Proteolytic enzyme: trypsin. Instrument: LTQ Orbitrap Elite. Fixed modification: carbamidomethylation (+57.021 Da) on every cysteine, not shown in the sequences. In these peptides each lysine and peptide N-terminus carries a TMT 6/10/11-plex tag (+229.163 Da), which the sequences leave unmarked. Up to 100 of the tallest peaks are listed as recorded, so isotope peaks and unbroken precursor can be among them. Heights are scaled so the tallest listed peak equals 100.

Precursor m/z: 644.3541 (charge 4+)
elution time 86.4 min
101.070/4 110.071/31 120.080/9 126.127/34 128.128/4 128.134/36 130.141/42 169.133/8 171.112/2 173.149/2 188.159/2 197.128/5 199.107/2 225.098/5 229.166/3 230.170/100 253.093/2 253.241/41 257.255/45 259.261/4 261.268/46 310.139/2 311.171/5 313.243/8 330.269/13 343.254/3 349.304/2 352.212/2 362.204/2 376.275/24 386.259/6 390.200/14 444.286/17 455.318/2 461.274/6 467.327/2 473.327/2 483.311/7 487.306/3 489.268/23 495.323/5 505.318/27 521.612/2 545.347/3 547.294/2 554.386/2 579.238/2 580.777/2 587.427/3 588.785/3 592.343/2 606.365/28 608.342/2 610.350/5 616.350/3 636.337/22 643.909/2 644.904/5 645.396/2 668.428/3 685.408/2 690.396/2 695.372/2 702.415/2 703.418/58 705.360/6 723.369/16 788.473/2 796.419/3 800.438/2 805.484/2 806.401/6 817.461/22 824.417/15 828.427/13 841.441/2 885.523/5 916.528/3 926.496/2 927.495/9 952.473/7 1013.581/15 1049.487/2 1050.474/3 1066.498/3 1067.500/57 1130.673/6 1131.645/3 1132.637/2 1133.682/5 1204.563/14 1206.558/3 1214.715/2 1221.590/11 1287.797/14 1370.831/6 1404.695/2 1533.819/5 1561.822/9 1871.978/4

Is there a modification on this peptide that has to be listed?
Negative.

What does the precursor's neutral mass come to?
Applying (m/z − 1.00728) × 4 yields 2573.387 Da.

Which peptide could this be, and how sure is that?
1. CVFSTQDHKPVNPTEK: firm, 99%

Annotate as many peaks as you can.
* 230.170 = tag ion
* 703.418 = y4
* 1067.500 = b7
* 130.141 = tag reporter
* 128.134 = tag reporter
* 126.127 = tag reporter
* 110.071 = Imm-H
* 606.365 = y3
* 505.318 = y2
* 376.275 = y1
* 489.268 = b2
* 817.461 = y5
* 636.337 = b3
* 723.369 = b4
* 1013.581 = y7
* 824.417 = b5
* 1204.563 = b8
* 390.200 = b1
* 927.495 = b12-H2O++
* 120.080 = Imm-F
* 1561.822 = b9
* 169.133 = internal PV-CO
* 952.473 = b6
* 1370.831 = y8
* 461.274 = a2
* 705.360 = b4-H2O
* 806.401 = b5-H2O
* 1533.819 = a9
* 197.128 = internal PV
* 311.171 = internal PVN
* 225.098 = internal DH-CO
* 610.350 = internal DHK
* 495.323 = internal HK
* 1871.978 = b12
* 101.070 = Imm-Q
* 128.128 = tag reporter
* 916.528 = y6
* 796.419 = a5
* 1050.474 = b7-NH3
* 668.428 = internal KPVN
* 487.306 = y2-H2O
* 800.438 = y5-NH3
* 362.204 = a1
* 685.408 = y4-H2O
* 608.342 = a3
* 695.372 = a4
* 1049.487 = b7-H2O
* 253.093 = internal DH
* 171.112 = internal PT-CO
* 467.327 = internal HK-CO
* 554.386 = internal KPV
* 199.107 = internal PT
* 455.318 = internal KP
* 352.212 = y4++

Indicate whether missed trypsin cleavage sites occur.
No missed sites.